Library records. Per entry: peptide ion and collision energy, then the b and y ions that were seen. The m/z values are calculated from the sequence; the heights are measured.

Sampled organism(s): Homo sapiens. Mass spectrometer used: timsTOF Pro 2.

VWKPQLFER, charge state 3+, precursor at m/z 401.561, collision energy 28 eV
{395.216, 301} [y6(2+)] {451.230, 221} [y3] {459.264, 66} [y7(2+)] {564.314, 244} [y4]
{639.361, 122} [b5] {692.373, 225} [y5] {789.425, 1000} [y6] {917.520, 113} [y7]

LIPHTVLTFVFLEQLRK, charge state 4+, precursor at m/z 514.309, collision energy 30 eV
{303.214, 288} [y2] {393.745, 235} [y6(2+)] {416.298, 341} [y3] {467.279, 353} [y7(2+)]
{516.814, 712} [y8(2+)] {544.357, 1000} [y4] {640.872, 388} [y10(2+)] {661.403, 482} [b6]
{673.399, 624} [y5] {774.487, 830} [b7] {786.483, 259} [y6] {797.472, 600} [y13(2+)]
{933.552, 771} [y7] {1032.620, 282} [y8] {1121.672, 382} [b10] {1179.688, 253} [y9]

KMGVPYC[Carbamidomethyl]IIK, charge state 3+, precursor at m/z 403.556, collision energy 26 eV
{260.197, 824} [y2] {373.281, 706} [y3] {416.233, 1000} [b4] {513.285, 259} [b5]
{533.312, 776} [y4] {676.349, 894} [b6] {696.375, 824} [y5] {793.428, 494} [y6]

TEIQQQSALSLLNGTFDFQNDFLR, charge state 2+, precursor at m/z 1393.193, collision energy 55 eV
{472.240, 854} [b4] {728.357, 756} [b6] {999.511, 732} [b9] {1086.543, 1000} [b10]
{1359.633, 134} [y11] {1473.676, 768} [y12] {1586.760, 610} [y13]

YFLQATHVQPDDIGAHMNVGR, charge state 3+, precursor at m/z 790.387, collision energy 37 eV
{311.139, 487} [b2] {357.179, 607} [y6(2+)] {421.208, 519} [y8(2+)] {445.252, 686} [y4]
{477.751, 519} [y9(2+)] {535.264, 1000} [y10(2+)] {552.282, 529} [b4] {576.292, 325} [y5]
{623.319, 246} [b5] {641.304, 565} [y12(2+)] {705.333, 571} [y13(2+)] {713.351, 194} [y6]
{724.366, 314} [b6] {754.867, 351} [y14(2+)] {784.388, 236} [y7] {823.397, 131} [y15(2+)]
{841.410, 633} [y8] {861.425, 319} [b7] {873.921, 466} [y16(2+)] {897.434, 618} [b16(2+)]
{909.439, 356} [y17(2+)] {954.494, 167} [y9] {960.494, 419} [b8] {973.469, 576} [y18(2+)]
{1019.976, 476} [b18(2+)] {1030.010, 450} [y19(2+)] {1088.552, 361} [b9] {1281.600, 230} [y12]
{1415.659, 162} [b12] {1528.743, 288} [b13]

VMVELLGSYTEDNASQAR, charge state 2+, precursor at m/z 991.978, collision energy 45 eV
{231.116, 307} [b2] {246.156, 486} [y2] {330.185, 390} [b3] {374.215, 555} [y3]
{459.227, 624} [b4] {461.247, 349} [y4] {532.284, 454} [y5] {572.311, 876} [b5]
{646.327, 542} [y6] {685.395, 1000} [b6] {742.417, 477} [b7] {761.354, 293} [y7]
{829.449, 440} [b8] {890.396, 734} [y8] {991.444, 486} [y9] {992.512, 211} [b9]
{1093.560, 312} [b10] {1154.507, 46} [y10] {1241.539, 280} [y11] {1298.561, 784} [y12]
{1411.645, 275} [y13] {1524.729, 326} [y14] {1653.771, 96} [y15]

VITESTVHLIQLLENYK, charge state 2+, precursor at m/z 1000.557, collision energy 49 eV
{310.176, 950} [y2] {443.250, 1000} [b4] {553.262, 444} [y4] {631.330, 414} [b6]
{666.346, 849} [y5] {730.398, 354} [b7] {779.430, 858} [y6] {867.457, 818} [b8]
{907.488, 394} [y7] {980.541, 596} [b9] {1020.572, 636} [y8] {1093.625, 687} [b10]
{1133.656, 748} [y9] {1221.684, 697} [b11] {1270.715, 535} [y10] {1334.768, 465} [b12]
{1369.784, 565} [y11] {1447.852, 263} [b13] {1557.864, 424} [y13] {1690.937, 101} [b15]

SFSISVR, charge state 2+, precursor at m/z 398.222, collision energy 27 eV
{235.108, 131} [b2] {274.187, 202} [y2] {322.140, 96} [b3] {361.219, 143} [y3]
{474.303, 201} [y4] {561.336, 1000} [y5] {708.404, 80} [y6]

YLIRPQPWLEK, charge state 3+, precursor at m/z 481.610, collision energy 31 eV
{138.581, 43} [y2(2+)] {276.155, 43} [y2] {277.155, 569} [b2] {389.239, 306} [y3]
{390.239, 459} [b3] {449.245, 498} [y7(2+)] {527.296, 479} [y8(2+)] {527.795, 191} [b8(2+)]
{546.340, 230} [b4] {575.319, 105} [y4] {583.838, 521} [y9(2+)] {584.337, 1000} [b9(2+)]
{640.380, 607} [y10(2+)] {672.372, 397} [y5] {771.451, 278} [b6] {800.430, 306} [y6]
{897.483, 263} [y7] {1053.584, 187} [y8] {1167.667, 100} [b9]